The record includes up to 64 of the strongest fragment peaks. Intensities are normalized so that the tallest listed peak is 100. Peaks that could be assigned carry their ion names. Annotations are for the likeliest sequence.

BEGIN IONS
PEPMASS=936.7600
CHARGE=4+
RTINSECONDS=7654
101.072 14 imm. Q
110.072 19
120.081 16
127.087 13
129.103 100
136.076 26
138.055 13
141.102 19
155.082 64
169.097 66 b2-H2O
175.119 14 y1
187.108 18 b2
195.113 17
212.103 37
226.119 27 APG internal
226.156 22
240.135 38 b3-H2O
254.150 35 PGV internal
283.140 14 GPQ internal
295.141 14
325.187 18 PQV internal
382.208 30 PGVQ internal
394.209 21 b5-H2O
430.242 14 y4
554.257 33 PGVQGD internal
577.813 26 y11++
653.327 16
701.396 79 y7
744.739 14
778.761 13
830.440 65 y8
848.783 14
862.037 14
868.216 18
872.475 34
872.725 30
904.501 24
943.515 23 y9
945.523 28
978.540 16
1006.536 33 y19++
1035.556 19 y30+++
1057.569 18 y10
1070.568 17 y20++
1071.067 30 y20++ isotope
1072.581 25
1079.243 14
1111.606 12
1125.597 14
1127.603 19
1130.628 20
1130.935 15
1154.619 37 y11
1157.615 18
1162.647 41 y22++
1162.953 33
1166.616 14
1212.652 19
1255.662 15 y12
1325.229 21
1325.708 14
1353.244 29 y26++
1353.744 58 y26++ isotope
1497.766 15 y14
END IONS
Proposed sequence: VSAPGVQGDVKGPQVALKGSRVDIETPNLEGTLTGPR isolated at M+1
Match confidence: probable
Chemical formula: C161H272N48O54
Calculated monoisotopic mass: 3742.0014 Da
Explained intensity: 51%
Backbone bonds with an ion: 15 of 36
Protein match: Neuroblast differentiation-associated protein AHNAK (AHNAK, Q09666)
Residues: 520-556
Taxon: Homo sapiens

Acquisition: Species of origin: Homo sapiens. Sample details: material: peripheral blood mononuclear cells; treatment: untreated control; extract: nuclear proteins; method: Q Exactive LC-MS/MS. Digestion: trypsin. Fragmentation | HCD.